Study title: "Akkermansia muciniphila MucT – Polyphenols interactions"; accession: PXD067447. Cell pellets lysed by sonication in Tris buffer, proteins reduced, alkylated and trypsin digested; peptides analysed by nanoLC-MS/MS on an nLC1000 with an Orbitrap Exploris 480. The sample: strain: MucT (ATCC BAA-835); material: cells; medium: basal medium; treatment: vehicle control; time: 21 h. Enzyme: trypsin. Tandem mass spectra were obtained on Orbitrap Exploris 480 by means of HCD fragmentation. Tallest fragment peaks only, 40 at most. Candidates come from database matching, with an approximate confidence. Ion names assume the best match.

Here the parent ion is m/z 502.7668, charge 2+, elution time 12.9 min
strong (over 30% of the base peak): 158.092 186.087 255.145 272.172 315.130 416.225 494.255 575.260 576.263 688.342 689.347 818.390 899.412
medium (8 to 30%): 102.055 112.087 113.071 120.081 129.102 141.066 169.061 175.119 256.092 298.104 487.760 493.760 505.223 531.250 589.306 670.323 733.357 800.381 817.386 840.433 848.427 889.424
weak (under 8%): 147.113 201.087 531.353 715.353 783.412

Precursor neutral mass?
First m/z − 1.00728, then × 2: 1003.519 Da.

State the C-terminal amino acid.
Arginine (R).

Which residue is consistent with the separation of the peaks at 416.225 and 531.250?
The separation is 115.025, consistent with aspartate (D) at residue mass 115.027.

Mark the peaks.
175.119,y1
272.172,y2
416.225,y4
531.250,y5
589.306,b5
733.357,b7
158.092,y1-NH3
255.145,y2-NH3
670.323,y6-NH3
783.412,y7-NH3
840.433,y8-NH3
715.353,b7-H2O
493.760,p-H2O²⁺
494.255,p-NH3²⁺
112.087,imm. R-NH3
120.081,imm. F

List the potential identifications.
FGLRDGSPR
Estimated confidence: confident, 99%
Probable second peptide in the scan: NAEIACEPR (2+, m/z 501.74): b2 186.087, b3 315.130, y5 575.260, y6 688.342, y7 817.386